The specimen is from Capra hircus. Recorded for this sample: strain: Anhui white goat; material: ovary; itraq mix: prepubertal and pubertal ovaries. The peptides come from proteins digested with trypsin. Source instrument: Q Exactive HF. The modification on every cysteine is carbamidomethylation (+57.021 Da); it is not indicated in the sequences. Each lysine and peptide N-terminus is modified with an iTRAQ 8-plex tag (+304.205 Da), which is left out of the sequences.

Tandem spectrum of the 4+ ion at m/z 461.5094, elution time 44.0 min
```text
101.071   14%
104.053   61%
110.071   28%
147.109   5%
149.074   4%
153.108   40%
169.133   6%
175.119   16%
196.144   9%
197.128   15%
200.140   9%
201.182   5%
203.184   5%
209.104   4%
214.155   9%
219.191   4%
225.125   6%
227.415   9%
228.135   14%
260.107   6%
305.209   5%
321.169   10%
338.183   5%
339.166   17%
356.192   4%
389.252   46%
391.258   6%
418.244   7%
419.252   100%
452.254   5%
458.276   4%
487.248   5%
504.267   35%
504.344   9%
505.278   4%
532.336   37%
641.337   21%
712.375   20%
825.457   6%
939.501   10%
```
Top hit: NLMQLNLAHN(+0.98)TLR (firm, 99%)
Elemental formula: C72[13C]7H135N24[15N]O23S
Theoretical neutral mass: 1842.0089 Da
Error: -0.2 ppm
Explained intensity: 68%
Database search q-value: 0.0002
From protein: Proline and arginine rich end leucine rich repeat protein (PRELP, A0A8C2R371)
Observed mass: 1842.008 Da
Order not fixed by the main ion series: M3-L5, H9-N10, T11-L12
Identified fragments:
* 101.071 = immonium Q
* 104.053 = immonium M
* 110.071 = immonium H
* 175.119 = y1
* 200.140 = internal LN-CO
* 209.104 = internal AH
* 228.135 = internal LN
* 260.107 = internal MQ
* 321.169 = y5^2
* 356.192 = internal QLN
* 389.252 = y3
* 391.258 = a1
* 419.252 = b1
* 487.248 = y4-NH3
* 504.344 = a2
* 532.336 = b2
* 641.337 = y5
* 712.375 = y6
* 825.457 = y7
* 939.501 = y8